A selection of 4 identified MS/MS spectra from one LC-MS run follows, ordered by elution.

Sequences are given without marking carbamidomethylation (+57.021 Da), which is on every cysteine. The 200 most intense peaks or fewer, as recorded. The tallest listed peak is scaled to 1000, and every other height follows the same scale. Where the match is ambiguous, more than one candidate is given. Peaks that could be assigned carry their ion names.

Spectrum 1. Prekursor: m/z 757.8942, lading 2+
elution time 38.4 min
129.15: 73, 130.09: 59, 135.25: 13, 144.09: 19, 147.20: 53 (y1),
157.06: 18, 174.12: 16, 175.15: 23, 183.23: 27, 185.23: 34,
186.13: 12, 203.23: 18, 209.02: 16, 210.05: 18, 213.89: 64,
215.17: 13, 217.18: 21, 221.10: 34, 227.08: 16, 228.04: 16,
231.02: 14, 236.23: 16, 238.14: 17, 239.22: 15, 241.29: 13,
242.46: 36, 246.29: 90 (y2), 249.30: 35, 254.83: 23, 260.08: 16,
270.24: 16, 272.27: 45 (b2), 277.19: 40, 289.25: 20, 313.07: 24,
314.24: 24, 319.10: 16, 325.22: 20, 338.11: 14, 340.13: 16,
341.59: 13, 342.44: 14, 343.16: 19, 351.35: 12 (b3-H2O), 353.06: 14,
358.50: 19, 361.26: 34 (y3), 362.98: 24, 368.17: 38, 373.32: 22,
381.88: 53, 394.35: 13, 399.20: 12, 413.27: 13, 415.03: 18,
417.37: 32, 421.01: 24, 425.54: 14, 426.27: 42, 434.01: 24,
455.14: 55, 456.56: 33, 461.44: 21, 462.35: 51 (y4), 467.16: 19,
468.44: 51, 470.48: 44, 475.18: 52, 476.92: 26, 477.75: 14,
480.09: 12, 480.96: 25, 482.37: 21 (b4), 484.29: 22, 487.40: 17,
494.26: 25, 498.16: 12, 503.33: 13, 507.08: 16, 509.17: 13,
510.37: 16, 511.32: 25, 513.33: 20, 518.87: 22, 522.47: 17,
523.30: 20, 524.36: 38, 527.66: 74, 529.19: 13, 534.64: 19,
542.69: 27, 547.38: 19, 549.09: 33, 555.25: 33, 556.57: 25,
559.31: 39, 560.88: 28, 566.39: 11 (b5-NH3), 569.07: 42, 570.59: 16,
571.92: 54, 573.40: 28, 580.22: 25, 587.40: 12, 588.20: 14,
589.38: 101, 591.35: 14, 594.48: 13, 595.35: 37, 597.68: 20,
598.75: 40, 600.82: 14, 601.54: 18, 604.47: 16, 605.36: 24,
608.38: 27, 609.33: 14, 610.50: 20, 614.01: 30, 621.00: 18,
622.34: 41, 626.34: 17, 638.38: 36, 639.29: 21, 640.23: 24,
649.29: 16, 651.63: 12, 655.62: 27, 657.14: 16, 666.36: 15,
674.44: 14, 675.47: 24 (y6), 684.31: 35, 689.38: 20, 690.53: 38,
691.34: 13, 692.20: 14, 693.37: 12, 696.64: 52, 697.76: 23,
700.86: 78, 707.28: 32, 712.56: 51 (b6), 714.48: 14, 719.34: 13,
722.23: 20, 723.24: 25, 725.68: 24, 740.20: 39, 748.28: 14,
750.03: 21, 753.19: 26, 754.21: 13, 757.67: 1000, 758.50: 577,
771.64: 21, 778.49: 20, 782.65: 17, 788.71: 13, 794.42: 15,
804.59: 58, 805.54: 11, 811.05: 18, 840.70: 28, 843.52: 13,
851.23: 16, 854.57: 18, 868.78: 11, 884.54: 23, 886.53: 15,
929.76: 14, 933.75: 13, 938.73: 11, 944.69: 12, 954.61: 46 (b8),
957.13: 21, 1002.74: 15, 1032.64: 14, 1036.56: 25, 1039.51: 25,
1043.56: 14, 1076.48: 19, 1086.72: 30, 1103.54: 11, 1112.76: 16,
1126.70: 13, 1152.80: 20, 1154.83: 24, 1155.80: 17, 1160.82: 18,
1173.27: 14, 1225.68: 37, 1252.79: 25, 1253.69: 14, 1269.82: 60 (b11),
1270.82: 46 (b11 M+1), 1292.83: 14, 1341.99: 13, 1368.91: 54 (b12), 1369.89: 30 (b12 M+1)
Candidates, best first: {"DRPLTEQNVTDVK": "99%"}

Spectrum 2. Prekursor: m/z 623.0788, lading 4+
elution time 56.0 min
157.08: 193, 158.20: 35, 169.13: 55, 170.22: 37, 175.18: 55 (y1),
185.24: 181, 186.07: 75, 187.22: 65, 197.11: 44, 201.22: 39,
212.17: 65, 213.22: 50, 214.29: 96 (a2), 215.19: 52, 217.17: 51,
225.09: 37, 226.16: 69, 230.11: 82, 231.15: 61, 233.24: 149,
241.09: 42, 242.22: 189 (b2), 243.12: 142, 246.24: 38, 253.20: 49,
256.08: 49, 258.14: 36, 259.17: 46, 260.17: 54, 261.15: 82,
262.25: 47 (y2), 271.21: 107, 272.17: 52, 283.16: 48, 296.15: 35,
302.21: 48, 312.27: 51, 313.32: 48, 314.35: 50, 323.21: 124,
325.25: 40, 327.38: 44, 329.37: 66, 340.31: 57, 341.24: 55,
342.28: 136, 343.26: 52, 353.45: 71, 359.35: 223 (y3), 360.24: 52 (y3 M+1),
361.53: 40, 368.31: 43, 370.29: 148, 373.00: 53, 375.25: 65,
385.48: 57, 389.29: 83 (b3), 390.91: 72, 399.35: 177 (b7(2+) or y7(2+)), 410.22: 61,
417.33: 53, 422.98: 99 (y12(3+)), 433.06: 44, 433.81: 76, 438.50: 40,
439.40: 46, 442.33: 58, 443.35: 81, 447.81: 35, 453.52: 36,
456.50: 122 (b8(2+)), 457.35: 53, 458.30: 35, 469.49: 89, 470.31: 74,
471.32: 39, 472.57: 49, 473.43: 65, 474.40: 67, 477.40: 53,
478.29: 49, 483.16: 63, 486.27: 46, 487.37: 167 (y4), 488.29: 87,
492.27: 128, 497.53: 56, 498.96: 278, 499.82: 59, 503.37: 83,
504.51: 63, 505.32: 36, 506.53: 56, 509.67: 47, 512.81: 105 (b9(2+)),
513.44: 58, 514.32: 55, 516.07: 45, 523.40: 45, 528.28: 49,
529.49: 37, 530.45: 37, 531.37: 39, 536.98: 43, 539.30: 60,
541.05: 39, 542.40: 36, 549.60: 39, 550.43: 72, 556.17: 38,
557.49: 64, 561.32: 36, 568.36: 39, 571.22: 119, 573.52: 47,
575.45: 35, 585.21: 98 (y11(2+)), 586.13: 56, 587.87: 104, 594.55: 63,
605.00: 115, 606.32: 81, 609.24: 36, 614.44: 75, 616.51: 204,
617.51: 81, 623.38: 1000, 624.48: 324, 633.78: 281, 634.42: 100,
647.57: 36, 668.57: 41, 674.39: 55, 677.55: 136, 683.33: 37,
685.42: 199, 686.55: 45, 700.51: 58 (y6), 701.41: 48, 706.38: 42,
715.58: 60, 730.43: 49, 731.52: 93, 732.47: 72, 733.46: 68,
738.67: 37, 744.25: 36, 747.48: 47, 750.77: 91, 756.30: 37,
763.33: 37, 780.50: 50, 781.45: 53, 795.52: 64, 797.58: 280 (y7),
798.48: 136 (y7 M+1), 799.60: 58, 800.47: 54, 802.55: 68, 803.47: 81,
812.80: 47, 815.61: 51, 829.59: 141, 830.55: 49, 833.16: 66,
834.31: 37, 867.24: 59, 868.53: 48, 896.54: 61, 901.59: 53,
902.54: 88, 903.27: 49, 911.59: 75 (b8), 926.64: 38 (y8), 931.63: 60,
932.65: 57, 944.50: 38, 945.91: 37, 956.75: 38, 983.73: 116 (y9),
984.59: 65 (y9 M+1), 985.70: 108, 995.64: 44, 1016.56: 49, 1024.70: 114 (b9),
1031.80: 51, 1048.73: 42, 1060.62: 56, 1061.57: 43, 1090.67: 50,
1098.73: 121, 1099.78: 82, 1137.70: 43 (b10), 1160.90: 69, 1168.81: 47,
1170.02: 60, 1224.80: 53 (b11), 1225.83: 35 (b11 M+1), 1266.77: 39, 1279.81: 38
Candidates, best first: {"IQM[Oxidation]LASHNLLSPANGEPNVKPSR": "99%"}

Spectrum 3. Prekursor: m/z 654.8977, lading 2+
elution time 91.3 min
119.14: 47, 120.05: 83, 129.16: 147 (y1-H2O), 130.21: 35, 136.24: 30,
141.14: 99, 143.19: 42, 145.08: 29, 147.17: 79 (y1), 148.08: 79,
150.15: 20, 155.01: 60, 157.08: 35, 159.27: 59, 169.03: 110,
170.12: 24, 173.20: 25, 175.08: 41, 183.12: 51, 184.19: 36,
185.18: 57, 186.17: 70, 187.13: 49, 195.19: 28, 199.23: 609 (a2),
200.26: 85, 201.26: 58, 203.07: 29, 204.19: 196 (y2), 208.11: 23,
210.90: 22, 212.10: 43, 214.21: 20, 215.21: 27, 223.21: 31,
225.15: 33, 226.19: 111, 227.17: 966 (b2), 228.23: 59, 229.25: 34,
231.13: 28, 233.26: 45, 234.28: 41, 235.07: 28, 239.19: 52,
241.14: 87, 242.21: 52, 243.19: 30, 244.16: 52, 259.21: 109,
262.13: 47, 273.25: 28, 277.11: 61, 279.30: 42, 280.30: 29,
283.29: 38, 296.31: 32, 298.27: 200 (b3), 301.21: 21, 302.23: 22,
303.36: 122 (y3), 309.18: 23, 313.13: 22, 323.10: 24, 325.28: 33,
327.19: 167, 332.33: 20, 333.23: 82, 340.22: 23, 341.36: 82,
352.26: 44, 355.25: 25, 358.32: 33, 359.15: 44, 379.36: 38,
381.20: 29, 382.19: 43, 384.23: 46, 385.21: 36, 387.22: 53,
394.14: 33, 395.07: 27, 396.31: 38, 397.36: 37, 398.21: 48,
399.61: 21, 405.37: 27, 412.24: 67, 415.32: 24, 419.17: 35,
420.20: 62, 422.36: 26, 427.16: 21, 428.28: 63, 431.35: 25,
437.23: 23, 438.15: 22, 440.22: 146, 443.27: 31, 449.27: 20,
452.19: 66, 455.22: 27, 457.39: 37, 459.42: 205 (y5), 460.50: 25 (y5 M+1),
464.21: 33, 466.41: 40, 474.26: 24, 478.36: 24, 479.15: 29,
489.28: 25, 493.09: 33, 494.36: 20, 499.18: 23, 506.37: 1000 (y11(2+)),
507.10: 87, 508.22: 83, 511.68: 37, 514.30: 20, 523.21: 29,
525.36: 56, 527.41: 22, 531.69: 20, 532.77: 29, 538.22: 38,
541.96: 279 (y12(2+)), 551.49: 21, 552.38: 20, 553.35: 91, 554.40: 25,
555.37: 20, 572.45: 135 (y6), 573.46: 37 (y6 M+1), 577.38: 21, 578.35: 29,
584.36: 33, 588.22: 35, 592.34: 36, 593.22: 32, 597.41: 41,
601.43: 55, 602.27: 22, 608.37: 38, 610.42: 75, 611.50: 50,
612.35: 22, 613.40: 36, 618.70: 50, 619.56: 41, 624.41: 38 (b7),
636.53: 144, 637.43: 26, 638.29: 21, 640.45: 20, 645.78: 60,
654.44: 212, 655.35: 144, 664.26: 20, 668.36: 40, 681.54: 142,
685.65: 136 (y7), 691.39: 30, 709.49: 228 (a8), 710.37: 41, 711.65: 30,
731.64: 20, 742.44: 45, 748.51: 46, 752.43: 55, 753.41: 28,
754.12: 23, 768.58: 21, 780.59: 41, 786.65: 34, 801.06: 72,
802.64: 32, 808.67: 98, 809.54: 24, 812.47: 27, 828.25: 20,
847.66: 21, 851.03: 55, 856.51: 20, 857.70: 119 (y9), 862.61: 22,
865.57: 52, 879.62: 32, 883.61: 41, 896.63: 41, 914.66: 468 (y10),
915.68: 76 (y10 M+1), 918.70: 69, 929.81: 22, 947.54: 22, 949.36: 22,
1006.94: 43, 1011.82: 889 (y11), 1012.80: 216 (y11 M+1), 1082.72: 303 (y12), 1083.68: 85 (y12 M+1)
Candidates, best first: {"LLAPGGDLLGVVGK": "99%"}

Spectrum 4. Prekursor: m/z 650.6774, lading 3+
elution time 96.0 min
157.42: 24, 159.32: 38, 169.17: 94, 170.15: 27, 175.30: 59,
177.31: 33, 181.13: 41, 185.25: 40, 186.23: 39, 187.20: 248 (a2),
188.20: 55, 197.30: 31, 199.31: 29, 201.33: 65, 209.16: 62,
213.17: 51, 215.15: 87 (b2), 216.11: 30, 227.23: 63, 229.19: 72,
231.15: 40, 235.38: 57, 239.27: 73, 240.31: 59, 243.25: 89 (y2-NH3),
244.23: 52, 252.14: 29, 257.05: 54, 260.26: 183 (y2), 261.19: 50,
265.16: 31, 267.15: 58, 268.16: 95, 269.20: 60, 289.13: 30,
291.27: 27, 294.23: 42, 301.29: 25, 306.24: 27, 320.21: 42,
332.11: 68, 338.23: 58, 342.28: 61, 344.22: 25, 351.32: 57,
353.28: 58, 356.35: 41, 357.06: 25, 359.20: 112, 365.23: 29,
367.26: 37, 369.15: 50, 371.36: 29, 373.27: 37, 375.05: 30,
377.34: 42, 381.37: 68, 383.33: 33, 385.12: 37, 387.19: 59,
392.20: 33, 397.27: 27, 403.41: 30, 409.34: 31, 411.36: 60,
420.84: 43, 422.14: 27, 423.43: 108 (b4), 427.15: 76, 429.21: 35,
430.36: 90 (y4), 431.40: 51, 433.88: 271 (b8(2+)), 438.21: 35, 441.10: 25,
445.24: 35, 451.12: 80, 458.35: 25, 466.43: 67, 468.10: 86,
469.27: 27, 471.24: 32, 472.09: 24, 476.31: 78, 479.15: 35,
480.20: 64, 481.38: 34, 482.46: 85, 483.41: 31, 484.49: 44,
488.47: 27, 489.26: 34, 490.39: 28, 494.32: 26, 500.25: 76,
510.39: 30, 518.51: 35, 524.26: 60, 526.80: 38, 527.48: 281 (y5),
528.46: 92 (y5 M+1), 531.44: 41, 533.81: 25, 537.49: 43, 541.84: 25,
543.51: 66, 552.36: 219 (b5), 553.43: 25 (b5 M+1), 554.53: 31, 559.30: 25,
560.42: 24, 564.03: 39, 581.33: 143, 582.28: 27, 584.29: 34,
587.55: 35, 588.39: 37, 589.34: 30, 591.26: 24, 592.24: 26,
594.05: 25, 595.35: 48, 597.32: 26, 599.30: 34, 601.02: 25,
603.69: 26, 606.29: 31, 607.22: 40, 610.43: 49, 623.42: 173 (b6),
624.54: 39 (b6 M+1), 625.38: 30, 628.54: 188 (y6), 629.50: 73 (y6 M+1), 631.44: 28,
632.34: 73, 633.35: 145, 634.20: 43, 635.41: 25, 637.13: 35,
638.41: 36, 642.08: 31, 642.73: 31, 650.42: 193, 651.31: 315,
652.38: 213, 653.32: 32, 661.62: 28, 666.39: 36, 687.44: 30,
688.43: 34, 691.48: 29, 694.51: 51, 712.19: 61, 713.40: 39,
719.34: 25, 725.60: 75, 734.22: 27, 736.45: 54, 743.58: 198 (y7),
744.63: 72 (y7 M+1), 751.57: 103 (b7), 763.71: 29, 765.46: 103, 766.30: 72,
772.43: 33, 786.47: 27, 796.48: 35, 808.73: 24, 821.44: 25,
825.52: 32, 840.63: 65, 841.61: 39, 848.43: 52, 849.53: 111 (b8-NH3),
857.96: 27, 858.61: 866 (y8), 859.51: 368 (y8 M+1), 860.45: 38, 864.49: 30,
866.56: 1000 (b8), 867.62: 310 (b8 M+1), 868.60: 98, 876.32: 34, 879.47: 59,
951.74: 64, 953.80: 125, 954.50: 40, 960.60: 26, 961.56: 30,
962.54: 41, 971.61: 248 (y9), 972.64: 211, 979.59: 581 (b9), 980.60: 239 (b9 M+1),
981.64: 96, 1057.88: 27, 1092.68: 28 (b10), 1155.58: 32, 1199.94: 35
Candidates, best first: {"TLAHEAQDLLDDTPAVLK": "99%"}

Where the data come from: Digestion enzyme: trypsin. Ions fragmented via HCD. The fragment scans are low resolution (about ±0.5 m/z).